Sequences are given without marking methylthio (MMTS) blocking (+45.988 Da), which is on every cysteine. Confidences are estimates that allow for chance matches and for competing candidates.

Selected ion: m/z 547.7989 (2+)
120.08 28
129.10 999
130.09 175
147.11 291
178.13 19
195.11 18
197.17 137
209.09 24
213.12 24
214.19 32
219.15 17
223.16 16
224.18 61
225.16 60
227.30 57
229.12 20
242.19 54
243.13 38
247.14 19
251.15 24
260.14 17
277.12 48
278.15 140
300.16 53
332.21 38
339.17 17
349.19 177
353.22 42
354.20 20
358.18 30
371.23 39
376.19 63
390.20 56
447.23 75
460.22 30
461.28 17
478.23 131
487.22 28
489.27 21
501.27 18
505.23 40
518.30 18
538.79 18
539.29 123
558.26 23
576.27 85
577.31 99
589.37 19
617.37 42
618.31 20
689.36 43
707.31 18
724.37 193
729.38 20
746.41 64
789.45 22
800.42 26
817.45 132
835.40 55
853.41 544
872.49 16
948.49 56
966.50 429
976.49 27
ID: KLEFVEAMK - 99%
PTMs: none; Elemental formula: C50H83N11O14S; Theoretical neutral mass: 1093.5842 Da; Explained intensity: 88%; Backbone bonds with an ion: 8 of 8; Observed mass: 1093.583 Da
Marked peaks: 147.11 [y1] | 278.15 [y2] | 349.19 [y3] | 478.23 [y4] | 577.31 [y5] | 724.37 [y6] | 853.41 [y7] | 966.50 [y8] | 242.19 [b2] | 371.23 [b3] | 518.30 [b4] | 617.37 [b5] | 746.41 [b6] | 817.45 [b7] | 948.49 [b8] | 129.10 [y1-H2O] | 130.09 [y1-NH3] | 260.14 [y2-H2O] | 460.22 [y4-H2O] | 835.40 [y7-H2O] | 224.18 [b2-H2O] | 225.16 [b2-NH3] | 353.22 [b3-H2O] | 354.20 [b3-NH3] | 501.27 [b4-NH3] | 729.38 [b6-NH3] | 800.42 [b7-NH3] | 214.19 [a2] | 589.37 [a5] | 789.45 [a7] | 538.79 [precursor-H2O++] | 539.29 [precursor-NH3++] | 219.15 [internal-FV-CO] | 229.12 [internal-VE] | 243.13 [internal-LE] | 247.14 [internal-FV] | 277.12 [internal-EF] | 300.16 [internal-VEA] | 358.18 [internal-EFV-H2O] | 376.19 [internal-EFV] | 390.20 [internal-LEF] | 447.23 [internal-FVEA] | 489.27 [internal-LEFV] | 505.23 [internal-EFVE] | 120.08 [immonium F]

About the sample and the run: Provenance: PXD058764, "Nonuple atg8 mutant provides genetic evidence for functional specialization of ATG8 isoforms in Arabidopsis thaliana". This sample is of Arabidopsis thaliana origin. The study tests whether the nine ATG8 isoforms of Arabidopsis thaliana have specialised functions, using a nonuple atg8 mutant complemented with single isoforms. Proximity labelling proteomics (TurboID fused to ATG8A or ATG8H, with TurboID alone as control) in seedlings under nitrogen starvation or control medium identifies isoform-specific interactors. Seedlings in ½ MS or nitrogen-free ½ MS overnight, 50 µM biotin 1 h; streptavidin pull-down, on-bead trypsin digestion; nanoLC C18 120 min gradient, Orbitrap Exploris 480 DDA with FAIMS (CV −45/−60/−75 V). Sample conditions: strain: Col-0; material: seedlings, 7-day-old; extract: streptavidin pull-down of biotinylated proteins, on-bead trypsin digest. Digestion of the proteins employed trypsin. Instrument: Orbitrap Exploris 480 (fragmentation by HCD).